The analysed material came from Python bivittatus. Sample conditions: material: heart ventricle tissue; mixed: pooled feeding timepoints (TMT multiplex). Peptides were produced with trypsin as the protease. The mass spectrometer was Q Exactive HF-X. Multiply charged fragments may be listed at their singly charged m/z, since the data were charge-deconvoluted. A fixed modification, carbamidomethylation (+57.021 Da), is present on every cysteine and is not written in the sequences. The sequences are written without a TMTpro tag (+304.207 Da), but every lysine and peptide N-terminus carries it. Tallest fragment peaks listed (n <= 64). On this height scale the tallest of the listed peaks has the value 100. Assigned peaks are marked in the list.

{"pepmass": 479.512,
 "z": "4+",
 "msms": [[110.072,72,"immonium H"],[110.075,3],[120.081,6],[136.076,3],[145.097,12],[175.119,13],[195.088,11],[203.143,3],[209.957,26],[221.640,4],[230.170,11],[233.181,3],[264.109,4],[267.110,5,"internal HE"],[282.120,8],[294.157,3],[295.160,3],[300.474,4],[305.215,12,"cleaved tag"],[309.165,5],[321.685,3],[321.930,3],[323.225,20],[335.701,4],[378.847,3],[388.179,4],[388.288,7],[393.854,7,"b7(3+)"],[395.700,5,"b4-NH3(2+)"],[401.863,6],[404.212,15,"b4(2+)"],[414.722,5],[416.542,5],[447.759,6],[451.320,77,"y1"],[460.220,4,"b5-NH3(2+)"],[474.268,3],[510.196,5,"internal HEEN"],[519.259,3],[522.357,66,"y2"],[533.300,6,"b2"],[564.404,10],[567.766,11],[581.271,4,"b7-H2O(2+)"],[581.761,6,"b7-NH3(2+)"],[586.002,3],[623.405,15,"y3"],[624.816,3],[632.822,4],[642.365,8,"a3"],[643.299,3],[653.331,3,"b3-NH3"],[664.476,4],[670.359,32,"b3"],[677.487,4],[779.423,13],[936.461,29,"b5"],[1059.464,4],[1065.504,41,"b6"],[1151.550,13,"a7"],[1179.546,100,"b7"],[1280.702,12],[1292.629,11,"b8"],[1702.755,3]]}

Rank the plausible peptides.
NNHHEENITAK, secure

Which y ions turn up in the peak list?
y1, y2 and y3.

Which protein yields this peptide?
Spectrin alpha chain, non-erythrocytic 1 (SPTAN1, A0A9F2WB58), residues 1957 to 1967.

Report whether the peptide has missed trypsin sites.
No missed sites.

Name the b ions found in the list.
b2, b3, b4, b5, b6, b7 and b8.